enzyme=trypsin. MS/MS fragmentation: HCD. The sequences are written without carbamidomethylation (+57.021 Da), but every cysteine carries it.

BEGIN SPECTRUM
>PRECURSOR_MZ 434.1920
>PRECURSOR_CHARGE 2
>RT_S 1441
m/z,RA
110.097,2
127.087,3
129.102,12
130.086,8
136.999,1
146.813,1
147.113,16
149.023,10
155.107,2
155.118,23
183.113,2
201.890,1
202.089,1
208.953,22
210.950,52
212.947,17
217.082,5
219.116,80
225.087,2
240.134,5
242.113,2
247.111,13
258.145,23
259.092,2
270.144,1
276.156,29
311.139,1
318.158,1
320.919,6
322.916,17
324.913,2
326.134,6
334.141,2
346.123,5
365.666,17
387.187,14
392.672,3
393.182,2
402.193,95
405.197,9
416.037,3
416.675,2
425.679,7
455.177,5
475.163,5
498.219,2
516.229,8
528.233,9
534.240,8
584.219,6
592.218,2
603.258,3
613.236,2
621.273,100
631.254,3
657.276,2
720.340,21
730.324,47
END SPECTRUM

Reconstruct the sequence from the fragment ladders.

The neutral mass of the precursor (m/z 434.1920, 2+) is 866.369 Da.

y series | from C-terminus | start H2O + H+ (19.018):
y1 147.113: +128.095 = K
y2 276.156: +129.043 = E
y3 405.197: +129.041 = E
y4 534.240: +129.043 = E
y5 621.273: +87.033 = S
y6 720.340: +99.067 = V
From the last y ion up to MH+: 147.04 = M(+15.99)

Stepping through the b ions from the N-terminus, beginning from a proton (1.007):
b2 247.111: +246.104 = tentatively M(+15.99) + V, order unknown
b3 334.141: +87.030 = S

The peptide matched here is M[Oxidation]VSEEEK; its mass is calculated as 866.369 Da.

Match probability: 0.99
Explained peaks:
ion	m/z
y5	621.273
parent-CH4SO²⁺	402.193
a2	219.116
y2	276.156
y2-H2O	258.145
y6	720.340
y1	147.113
y3-H2O	387.187
b2	247.111
y1-H2O	129.102
b5-CH4SO	528.233
y3	405.197
y1-NH3	130.086
y4-H2O	516.229
y4	534.240
parent-NH3²⁺	425.679
int. SE	217.082
int. SEE	346.123
int. SEEE	475.163
y5-H2O	603.258
b6-CH4SO	657.276
b3	334.141
int. EE	259.092
b2-CH4SO	183.113
b3-CH4SO	270.144
y5²⁺	311.139